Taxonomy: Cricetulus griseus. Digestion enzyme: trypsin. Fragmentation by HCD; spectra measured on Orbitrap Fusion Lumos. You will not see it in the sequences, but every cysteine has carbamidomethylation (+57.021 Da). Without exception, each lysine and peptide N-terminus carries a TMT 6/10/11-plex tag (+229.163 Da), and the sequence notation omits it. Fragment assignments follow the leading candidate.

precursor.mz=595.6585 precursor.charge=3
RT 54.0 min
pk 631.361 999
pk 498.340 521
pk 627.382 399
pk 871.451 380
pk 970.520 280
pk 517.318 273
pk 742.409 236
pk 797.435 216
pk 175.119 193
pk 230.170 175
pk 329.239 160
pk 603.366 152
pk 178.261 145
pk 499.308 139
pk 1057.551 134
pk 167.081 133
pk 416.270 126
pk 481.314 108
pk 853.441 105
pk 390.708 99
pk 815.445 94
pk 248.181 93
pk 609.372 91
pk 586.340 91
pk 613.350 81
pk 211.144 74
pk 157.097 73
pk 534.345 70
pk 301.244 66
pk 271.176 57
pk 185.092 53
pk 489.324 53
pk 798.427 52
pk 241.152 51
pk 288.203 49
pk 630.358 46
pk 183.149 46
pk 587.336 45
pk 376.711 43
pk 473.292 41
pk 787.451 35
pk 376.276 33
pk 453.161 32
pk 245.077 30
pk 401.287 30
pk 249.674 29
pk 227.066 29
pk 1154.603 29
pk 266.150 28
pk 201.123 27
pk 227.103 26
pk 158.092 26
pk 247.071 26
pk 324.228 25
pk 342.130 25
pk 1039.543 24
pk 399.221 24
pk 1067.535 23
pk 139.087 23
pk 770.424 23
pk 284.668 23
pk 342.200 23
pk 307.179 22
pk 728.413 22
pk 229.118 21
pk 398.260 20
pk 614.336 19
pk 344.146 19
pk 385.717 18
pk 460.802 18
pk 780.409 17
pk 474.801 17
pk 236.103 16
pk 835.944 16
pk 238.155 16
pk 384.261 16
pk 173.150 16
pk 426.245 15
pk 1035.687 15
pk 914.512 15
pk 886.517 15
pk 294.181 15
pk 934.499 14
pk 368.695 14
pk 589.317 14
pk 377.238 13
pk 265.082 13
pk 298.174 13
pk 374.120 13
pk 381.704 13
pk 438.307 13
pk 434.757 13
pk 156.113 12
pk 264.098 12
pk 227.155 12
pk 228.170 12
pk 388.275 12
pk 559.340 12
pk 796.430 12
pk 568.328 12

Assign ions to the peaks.
175.119 -> y1; 288.203 -> y2; 401.287 -> y3; 498.340 -> y4; 249.674 -> y4^2; 627.382 -> y5; 742.409 -> y6; 871.451 -> y7; 970.520 -> y8; 1057.551 -> y9; 1154.603 -> y10; 329.239 -> b1; 416.270 -> b2; 517.318 -> b3; 631.361 -> b4; 728.413 -> b5; 815.445 -> b6; 914.512 -> b7; 158.092 -> y1-NH3; 271.176 -> y2-NH3; 384.261 -> y3-NH3; 481.314 -> y4-NH3; 609.372 -> y5-H2O; 853.441 -> y7-H2O; 1039.543 -> y9-H2O; 398.260 -> b2-H2O; 499.308 -> b3-H2O; 613.350 -> b4-H2O; 614.336 -> b4-NH3; 797.435 -> b6-H2O; 798.427 -> b6-NH3; 301.244 -> a1; 388.275 -> a2; 489.324 -> a3; 603.366 -> a4; 787.451 -> a6; 886.517 -> a7; 157.097 -> internal PS-CO; 167.081 -> internal PS-H2O; 183.149 -> internal PL-CO; 185.092 -> internal PS; 201.123 -> internal VE-CO; 211.144 -> internal PL; 227.066 -> internal ED-H2O; 227.103 -> internal EP; 229.118 -> internal VE; 245.077 -> internal ED; 324.228 -> internal PLL; 342.130 -> internal DEP; 344.146 -> internal VED; 374.120 -> internal EDE; 230.170 -> cleaved tag

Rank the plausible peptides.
{"VSTNPSVEDEPLLR": "near certain, 99%"}

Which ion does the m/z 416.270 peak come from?
You are looking at b2 at m/z 416.270, which corresponds to the first 2 residues (VS), charge 1+.

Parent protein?
Ribonucleoside-diphosphate reductase subunit M2 (Rrm2, G3I2K8), residues 62 to 75.

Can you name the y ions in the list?
y1, y2, y3, y4, y5, y6, y7, y8, y9 and y10.